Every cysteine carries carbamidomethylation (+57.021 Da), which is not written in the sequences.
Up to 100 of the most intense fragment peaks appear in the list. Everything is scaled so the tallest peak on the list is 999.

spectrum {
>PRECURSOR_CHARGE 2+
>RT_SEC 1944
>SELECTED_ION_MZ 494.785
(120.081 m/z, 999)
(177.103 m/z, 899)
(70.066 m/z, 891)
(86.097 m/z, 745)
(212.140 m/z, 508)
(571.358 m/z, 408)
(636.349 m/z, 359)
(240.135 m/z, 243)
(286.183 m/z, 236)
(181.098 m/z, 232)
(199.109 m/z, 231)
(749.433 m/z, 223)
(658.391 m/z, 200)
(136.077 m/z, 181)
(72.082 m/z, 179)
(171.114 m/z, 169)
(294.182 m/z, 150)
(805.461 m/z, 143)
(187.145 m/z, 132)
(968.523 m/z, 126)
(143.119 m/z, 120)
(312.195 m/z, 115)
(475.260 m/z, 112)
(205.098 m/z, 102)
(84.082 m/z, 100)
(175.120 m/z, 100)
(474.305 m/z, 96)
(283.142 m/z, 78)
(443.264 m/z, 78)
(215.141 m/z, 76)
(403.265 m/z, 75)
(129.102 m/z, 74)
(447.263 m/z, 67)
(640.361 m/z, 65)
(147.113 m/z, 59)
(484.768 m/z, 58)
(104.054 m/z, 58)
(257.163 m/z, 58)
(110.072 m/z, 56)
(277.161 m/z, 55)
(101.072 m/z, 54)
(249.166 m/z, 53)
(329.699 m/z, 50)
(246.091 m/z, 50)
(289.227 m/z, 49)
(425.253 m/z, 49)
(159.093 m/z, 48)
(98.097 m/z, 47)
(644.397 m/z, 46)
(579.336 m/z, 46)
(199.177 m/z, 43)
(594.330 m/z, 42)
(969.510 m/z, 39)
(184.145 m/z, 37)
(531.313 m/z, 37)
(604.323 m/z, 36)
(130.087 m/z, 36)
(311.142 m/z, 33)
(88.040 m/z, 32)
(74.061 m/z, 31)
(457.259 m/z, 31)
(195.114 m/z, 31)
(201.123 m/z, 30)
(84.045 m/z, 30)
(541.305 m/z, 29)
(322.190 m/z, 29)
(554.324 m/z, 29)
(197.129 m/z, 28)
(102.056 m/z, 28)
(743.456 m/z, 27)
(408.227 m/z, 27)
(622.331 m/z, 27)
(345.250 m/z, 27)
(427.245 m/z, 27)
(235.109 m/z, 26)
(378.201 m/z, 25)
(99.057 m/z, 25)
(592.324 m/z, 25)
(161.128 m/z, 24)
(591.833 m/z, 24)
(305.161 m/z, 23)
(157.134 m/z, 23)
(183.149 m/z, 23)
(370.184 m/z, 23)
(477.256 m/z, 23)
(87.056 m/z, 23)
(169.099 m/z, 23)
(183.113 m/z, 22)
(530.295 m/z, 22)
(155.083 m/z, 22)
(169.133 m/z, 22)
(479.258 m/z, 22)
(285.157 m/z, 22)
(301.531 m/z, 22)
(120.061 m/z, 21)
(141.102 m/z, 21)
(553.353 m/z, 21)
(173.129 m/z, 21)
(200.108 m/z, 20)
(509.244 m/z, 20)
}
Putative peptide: unassigned
Precursor neutral mass: 987.555 Da

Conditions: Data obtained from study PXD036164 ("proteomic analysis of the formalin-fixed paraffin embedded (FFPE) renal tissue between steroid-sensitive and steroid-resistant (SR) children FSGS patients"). The sample analysed here came from Homo sapiens. Conditions of this sample: material: kidney biopsy, formalin-fixed paraffin-embedded; clinical group: focal segmental glomerulosclerosis (children). Proteolytic enzyme: trypsin. The measurements used Q Exactive HF as the mass spectrometer and HCD for fragmentation.